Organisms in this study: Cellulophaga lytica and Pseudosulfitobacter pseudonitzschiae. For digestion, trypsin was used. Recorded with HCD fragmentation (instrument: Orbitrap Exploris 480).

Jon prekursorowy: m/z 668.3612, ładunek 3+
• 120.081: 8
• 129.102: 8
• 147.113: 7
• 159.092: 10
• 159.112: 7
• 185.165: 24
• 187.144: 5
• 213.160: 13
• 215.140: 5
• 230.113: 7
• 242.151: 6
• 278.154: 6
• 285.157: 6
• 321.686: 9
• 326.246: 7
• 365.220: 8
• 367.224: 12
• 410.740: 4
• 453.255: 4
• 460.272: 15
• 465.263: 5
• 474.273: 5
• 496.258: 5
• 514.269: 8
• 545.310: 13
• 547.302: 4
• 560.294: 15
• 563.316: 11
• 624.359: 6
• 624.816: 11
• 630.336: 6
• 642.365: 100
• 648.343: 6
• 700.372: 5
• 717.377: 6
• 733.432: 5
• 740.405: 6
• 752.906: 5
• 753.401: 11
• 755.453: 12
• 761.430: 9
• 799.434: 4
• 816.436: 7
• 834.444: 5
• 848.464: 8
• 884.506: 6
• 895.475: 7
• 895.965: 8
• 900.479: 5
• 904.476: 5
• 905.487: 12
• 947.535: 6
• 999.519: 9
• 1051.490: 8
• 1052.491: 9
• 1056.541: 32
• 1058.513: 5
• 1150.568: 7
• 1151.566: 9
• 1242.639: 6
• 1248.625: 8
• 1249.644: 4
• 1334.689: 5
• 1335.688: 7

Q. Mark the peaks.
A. 147.113 y1 +K, 278.154 y2 +M, 545.310 y5 +PGI, 642.365 y6 +P, 321.686 y6^2, 755.453 y7 +L, 999.519 y9 +DE, 1056.541 y10 +G, 1242.639 y12 +SV, 547.302 b4, 648.343 b5 +T, 761.430 b6 +I, 848.464 b7 +S, 947.535 b8 +V, 474.273 b8^2, 560.294 b10^2 +GD, 1248.625 b11 +E, 624.816 b11^2, 129.102 y1-H2O, 630.336 b5-H2O, 465.263 b8-H2O^2, 733.432 a6, 187.144 int TI-CO, 215.140 int TI, 365.220 int LPPG, 496.258 int PPGIM, 120.081 immonium F

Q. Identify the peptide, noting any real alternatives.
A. RDKFTISVGDELPPGIMK [near certain]

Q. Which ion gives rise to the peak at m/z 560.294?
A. The ion at m/z 560.294 is b10^2, corresponding to the first 10 residues (RDKFTISVGD), charge 2+.

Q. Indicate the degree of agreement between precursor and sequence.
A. Calculated m/z 668.3592 implies an error of +3.0 ppm.

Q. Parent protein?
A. DNA-directed RNA polymerase subunit beta (rpoB, F0RA30, Cellulophaga lytica), residues 1013 to 1030.

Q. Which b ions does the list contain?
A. b4, b5, b6, b7, b8, b10 and b11.